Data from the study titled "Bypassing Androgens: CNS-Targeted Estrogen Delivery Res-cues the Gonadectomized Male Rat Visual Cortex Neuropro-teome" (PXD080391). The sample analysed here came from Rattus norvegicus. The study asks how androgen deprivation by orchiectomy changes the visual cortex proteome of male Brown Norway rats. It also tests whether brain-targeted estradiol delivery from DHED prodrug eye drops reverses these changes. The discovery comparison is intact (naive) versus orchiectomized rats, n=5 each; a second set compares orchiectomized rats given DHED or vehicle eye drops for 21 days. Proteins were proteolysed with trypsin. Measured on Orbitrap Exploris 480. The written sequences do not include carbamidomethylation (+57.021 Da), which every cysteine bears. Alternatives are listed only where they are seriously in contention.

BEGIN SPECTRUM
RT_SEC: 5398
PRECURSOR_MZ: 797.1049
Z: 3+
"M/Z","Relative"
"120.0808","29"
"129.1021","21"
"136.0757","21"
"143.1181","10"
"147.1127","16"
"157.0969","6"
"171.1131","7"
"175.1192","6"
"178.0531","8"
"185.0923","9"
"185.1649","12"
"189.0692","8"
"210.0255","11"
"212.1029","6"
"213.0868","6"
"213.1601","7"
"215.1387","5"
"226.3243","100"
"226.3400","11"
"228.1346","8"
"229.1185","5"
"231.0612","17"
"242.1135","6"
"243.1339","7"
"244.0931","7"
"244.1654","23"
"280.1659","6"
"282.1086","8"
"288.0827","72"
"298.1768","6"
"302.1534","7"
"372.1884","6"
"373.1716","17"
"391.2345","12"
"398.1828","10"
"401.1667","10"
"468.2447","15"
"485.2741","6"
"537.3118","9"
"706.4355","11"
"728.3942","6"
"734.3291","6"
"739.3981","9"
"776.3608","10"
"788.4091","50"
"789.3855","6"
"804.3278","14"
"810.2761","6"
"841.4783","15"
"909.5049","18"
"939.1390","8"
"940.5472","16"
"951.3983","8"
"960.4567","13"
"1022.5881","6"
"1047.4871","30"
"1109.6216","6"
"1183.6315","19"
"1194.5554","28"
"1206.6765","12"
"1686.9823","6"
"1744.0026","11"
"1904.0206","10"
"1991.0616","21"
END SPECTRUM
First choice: SGINLKDLVQDPSLLGGTISAYK (confidence 0.99)
Mods: none; Theoretical neutral mass: 2388.2900 Da; Error: +1.2 ppm; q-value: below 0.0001; From protein: Gephyrin (Gphn, Q03555); Taxon: Rattus norvegicus; Residues the ladder does not order: S1-N4, K6-D7, Q10-D11, L15-G16, G17-I19, S20-Y22
Assignments: 129.1021 y1-18 | 136.0757 imm Y | 147.1127 y1 | 228.1346 internal LGG | 280.1659 internal PSL-18 | 298.1768 internal PSL | 372.1884 b4 | 468.2447 y4 | 485.2741 b5 | 728.3942 b7 | 739.3981 y7 | 841.4783 b8 | 909.5049 y9 | 940.5472 b9 | 1022.5881 y10 | 1109.6216 y11 | 1183.6315 b11 | 1206.6765 y12